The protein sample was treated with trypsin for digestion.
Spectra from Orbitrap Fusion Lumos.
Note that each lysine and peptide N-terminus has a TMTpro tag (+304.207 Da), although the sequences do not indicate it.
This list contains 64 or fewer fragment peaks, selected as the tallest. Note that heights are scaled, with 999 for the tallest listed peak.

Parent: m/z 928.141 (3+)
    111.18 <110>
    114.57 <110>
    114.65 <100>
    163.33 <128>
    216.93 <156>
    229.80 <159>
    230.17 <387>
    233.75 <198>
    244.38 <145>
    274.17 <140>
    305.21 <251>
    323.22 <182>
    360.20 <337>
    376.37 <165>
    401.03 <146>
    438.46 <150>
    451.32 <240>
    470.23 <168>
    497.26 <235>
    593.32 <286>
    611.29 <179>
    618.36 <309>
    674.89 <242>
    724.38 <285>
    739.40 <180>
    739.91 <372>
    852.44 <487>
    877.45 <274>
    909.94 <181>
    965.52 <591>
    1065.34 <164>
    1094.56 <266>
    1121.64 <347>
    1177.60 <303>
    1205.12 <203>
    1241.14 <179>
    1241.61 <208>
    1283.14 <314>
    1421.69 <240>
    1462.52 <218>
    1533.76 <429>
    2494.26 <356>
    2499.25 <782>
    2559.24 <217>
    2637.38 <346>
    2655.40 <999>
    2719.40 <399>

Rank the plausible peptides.
KM(ox)EGDLNEM(ox)EIQLNHANR (high, 99%)

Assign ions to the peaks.
965.52 -> y(8), 852.44 -> y(7), 1533.76 -> y(13)-CH4SO, 2494.26 -> b(16), 1121.64 -> b(5)-CH4SO, 360.20 -> y(3), 1177.60 -> y(10)-CH4SO, 593.32 -> b(5)²⁺, 724.38 -> y(6), 1094.56 -> y(9), 305.21 -> cleaved tag, 497.26 -> y(4), 1241.61 -> y(10), 611.29 -> y(5)

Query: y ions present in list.
y3, y4, y5, y6, y7, y8, y9 and y10.

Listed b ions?
b5 and b16.

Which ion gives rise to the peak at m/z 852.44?
The peak at m/z 852.44 is the ion y(7), which here means the last 7 residues (QLNHANR), charge 1+.